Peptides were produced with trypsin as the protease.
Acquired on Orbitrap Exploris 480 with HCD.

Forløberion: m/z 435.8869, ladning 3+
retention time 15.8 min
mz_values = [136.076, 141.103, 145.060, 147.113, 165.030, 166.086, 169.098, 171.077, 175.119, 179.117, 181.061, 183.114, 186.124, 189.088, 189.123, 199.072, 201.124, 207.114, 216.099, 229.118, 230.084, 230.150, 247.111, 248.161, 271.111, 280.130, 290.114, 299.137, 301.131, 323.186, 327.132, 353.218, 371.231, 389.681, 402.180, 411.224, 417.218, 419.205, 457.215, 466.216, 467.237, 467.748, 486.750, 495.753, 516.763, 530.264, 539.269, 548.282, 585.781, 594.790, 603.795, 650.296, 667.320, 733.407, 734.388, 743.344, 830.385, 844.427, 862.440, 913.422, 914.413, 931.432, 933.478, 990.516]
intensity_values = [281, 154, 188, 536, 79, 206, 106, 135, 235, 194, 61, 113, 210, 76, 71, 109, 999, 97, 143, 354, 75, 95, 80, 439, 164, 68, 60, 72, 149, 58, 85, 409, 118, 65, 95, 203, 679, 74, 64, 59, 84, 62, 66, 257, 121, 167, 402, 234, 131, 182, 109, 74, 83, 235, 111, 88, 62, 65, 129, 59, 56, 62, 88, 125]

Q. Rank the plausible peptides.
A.
- VESGAEK(cam)HYTK: 90%

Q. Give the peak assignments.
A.
136.08  imm. Y
145.06  internal SG
147.11  y1
201.12  a2
216.10  internal SGA
229.12  b2
230.15  y2-H2O
248.16  y2
301.13  internal HY
402.18  internal HYT
411.22  y3
486.75  y8-H2O^2+
495.75  y8^2+
539.27  y9^2+
548.28  y4
594.79  y10-H2O^2+
603.80  y10^2+
733.41  y5
844.43  y6-H2O
862.44  y6
933.48  y7

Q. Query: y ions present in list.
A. y1, y2, y3, y4, y5, y6, y7, y8, y9 and y10.

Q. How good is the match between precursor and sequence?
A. The error is +2.1 ppm relative to the theoretical m/z of 435.8860.

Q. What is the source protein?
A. Vitellogenin (VG, Q27309), residues 914 to 924; it is shared, with other genes numbering 1.

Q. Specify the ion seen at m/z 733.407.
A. mz=733.407; ion=y5; description=the last 5 residues (KHYTK), charge 1+